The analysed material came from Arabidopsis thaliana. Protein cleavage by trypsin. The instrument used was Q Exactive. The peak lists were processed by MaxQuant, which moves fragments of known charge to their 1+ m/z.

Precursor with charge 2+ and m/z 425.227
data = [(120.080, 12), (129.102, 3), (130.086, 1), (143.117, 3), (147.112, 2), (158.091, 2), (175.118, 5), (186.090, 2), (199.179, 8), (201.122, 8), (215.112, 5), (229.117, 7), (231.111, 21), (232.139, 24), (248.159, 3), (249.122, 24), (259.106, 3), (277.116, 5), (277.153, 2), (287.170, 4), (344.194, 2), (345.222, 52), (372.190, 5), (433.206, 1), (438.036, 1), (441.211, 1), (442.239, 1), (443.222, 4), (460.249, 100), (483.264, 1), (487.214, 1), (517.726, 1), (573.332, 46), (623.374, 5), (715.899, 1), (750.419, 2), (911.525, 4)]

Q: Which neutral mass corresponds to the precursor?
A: (m/z − 1.00728) × 2 = 848.439 Da.

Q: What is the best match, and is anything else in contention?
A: EFIDIGR
Probability correct: 99%

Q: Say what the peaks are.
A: 175.118 [y1] | 232.139 [y2] | 345.222 [y3] | 460.249 [y4] | 573.332 [y5] | 287.170 [y5++] | 277.116 [b2] | 158.091 [y1-NH3] | 215.112 [y2-NH3] | 442.239 [y4-H2O] | 443.222 [y4-NH3] | 259.106 [b2-H2O] | 372.190 [b3-H2O] | 487.214 [b4-H2O] | 249.122 [a2] | 201.122 [internal ID-CO] | 229.117 [internal ID] | 120.080 [Imm-F]